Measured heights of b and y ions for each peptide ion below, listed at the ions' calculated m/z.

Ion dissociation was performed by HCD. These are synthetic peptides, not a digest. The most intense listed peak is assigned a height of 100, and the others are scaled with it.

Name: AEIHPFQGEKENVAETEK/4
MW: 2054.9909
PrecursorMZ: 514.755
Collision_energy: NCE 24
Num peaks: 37
147.113 5 y1
201.087 36 b2
276.155 2 y2
289.145 3 y5++
314.171 1 b3
377.203 7 y3
412.208 4 b7++
451.230 7 b4
454.556 1 y12+++
460.890 2 b12+++
506.246 26 y4
517.591 1 b14+++
524.269 2 y9++
535.930 20 y14+++
577.283 25 y5
581.616 21 y15+++
588.791 2 y10++
617.302 30 y11++
619.311 100 y16+++
633.809 2 b11++
637.302 1 b17+++
662.325 49 y17+++
676.351 3 y6
681.331 10 y12++
690.831 29 b12++
695.351 4 b6
740.365 17 b13++
754.865 4 y13++
775.884 3 b14++
790.394 2 y7
803.391 94 y14++
823.410 2 b7
840.405 2 b15++
871.921 2 y15++
919.437 2 y8
1009.474 2 b9
1233.596 1 y11

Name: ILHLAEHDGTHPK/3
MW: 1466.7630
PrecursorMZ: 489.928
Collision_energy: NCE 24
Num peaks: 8
227.175 13 b2
244.166 24 y2
364.234 25 b3
407.732 11 b7++
552.775 42 y10++
612.810 11 b11++
621.305 100 y11++
654.321 14 y6

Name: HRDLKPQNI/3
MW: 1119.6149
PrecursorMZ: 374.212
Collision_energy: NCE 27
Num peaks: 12
132.102 78 y1
205.101 50 b3++
246.145 10 y2
261.643 32 b4++
294.167 32 b2
325.690 34 b5++
374.203 89 y3
409.194 59 b3
438.246 70 b7++
495.267 64 b8++
522.278 66 b4
650.373 100 b5

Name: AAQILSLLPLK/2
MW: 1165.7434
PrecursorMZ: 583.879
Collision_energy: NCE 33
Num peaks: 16
143.081 21 b2
147.113 18 y1
260.197 5 y2
271.140 69 b3
357.250 100 y3
384.224 22 b4
392.271 2 y7++
470.334 24 y4
497.308 5 b5
583.418 6 y5
670.450 49 y6
697.424 3 b7
783.534 64 y7
810.508 1 b8
896.618 33 y8
1024.677 5 y9

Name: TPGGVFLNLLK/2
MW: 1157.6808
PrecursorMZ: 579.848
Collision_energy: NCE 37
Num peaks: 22
147.113 66 y1
199.108 49 b2
256.129 14 b3
260.197 52 y2
313.151 20 b4
373.281 28 y3
374.242 2 y6++
412.219 13 b5
423.776 1 y7++
452.287 3 y8++
487.324 45 y4
529.324 70 y10++
559.287 11 b6
600.408 35 y5
672.372 7 b7
747.476 66 y6
786.414 13 b8
846.545 11 y7
899.499 3 b9
903.566 30 y8
960.588 100 y9
1057.641 7 y10

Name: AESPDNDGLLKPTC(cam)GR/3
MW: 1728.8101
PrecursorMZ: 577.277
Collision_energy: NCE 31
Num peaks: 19
175.119 5 y1
201.087 51 b2
232.140 1 y2
288.119 11 b3
295.639 11 y5++
359.687 2 y6++
392.171 2 y3
493.219 6 y4
501.282 18 y9++
558.795 6 y10++
590.271 100 y5
615.817 29 y11++
673.330 41 y12++
718.366 26 y6
721.856 77 y13++
765.372 65 y14++
831.451 20 y7
944.535 4 y8
1001.556 13 y9